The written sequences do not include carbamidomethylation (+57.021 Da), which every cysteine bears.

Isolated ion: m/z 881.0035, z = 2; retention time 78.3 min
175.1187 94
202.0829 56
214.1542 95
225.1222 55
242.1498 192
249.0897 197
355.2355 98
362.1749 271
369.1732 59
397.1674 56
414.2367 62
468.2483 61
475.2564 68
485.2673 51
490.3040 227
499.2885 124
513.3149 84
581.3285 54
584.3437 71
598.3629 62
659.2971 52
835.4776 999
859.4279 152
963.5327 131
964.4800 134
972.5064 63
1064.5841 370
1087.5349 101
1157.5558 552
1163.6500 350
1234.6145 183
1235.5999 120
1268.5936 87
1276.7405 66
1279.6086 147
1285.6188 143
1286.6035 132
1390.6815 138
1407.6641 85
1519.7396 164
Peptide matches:
- IAVSNIVTQPPQPGAIR 0.90
Error: -1.1 ppm
Share of listed intensity explained: 42%
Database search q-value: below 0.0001
Protein's organism: Homo sapiens
Precursor neutral mass: 1759.992 Da
Order not shown by the fragments: I1-N5, P10-Q12, P13-I16
Annotation:
175.1187 y1
242.1498 int. GAI
414.2367 int. VSNI
468.2483 b5-NH3
485.2673 b5
513.3149 y5
581.3285 b6-NH3
598.3629 b6
835.4776 y8
963.5327 y9
1064.5841 y10
1163.6500 y11
1276.7405 y12

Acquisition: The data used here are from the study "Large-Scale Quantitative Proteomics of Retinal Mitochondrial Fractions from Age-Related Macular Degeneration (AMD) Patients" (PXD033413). Source organism: Homo sapiens. Conditions of this sample: material: retinal pigment epithelium, organelle-enriched fraction; clinical group: early AMD (Minnesota Grading System stage 2). The sample was digested using trypsin. MS/MS acquired on Orbitrap Fusion Lumos.